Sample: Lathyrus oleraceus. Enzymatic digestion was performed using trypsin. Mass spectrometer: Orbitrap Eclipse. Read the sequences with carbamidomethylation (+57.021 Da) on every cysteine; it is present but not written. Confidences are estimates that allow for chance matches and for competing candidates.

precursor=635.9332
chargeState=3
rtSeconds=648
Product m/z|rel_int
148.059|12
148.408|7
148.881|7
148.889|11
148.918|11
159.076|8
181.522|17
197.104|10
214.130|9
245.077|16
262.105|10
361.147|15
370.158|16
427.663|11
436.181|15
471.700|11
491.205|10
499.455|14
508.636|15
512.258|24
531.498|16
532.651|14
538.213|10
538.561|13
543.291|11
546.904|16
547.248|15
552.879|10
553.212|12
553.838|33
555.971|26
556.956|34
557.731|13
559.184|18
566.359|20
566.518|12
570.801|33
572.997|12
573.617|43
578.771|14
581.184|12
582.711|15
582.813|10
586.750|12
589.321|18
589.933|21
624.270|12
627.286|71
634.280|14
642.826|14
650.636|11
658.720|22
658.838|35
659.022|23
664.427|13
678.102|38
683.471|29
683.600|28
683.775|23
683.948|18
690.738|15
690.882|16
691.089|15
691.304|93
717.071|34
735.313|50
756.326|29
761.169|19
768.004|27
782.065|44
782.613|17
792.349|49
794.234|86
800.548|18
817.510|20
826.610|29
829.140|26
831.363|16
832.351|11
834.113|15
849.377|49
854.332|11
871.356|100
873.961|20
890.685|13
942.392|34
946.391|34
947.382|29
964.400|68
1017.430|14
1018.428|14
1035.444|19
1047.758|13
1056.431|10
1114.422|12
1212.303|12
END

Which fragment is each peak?
148.059 y1; 197.104 b2-NH3; 214.130 b2; 245.077 y2-NH3; 262.105 y2; 370.158 b7-NH3(2+); 427.663 b8-NH3(2+); 436.181 b8(2+); 471.700 b9(2+); 512.258 b5; 547.248 y4; 627.286 b6; 634.280 y5; 691.304 y6; 756.326 b7; 792.349 y7; 831.363 y8-H2O; 832.351 y8-NH3; 849.377 y8; 854.332 b8-NH3; 871.356 b8; 942.392 b9; 946.391 y9-H2O; 964.400 y9; 1017.430 y10-H2O; 1018.428 y10-H2O isotope; 1035.444 y10

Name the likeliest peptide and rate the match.
GRSPNDEDAN(+0.98)GTGSRENE - near certain

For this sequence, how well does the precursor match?
Error in ppm: +2.4 (calculated m/z 635.9317).

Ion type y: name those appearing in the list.
y1, y2, y4, y5, y6, y7, y8, y9 and y10.